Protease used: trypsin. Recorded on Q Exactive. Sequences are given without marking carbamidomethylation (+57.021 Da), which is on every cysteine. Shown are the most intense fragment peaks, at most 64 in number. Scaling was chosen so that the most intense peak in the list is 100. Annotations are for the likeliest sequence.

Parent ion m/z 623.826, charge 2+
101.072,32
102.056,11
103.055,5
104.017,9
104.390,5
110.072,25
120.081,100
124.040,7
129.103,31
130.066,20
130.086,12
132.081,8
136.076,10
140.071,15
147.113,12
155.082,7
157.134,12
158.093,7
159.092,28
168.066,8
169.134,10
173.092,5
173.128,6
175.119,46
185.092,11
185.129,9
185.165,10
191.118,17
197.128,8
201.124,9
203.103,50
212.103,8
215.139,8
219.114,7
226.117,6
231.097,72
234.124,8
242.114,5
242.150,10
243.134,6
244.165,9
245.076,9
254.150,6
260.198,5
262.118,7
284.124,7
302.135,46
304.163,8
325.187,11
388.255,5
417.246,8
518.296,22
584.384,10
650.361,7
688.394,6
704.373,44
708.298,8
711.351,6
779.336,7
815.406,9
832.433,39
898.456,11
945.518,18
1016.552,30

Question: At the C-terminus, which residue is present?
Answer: The residue is arginine (R).

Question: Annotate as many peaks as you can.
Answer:
mz,ion
175.119,y1
304.163,y2
417.246,y3
518.296,y4
704.373,y5
832.433,y6
945.518,y7
1016.552,y8
231.097,b2
302.135,b3
158.093,y1-NH3
815.406,y6-NH3
284.124,b3-H2O
711.351,b6-H2O
203.103,a2
157.134,internal-AL-CO
185.129,internal-AL
197.128,internal-TL-H2O
215.139,internal-TL
242.150,internal-LQ
243.134,internal-LE
101.072,imm. Q
102.056,imm. E
159.092,imm. W

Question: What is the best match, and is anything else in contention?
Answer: TEALQWTLER (confidence 99%)

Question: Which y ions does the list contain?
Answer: y1, y2, y3, y4, y5, y6, y7 and y8.

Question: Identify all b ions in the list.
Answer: b2 and b3.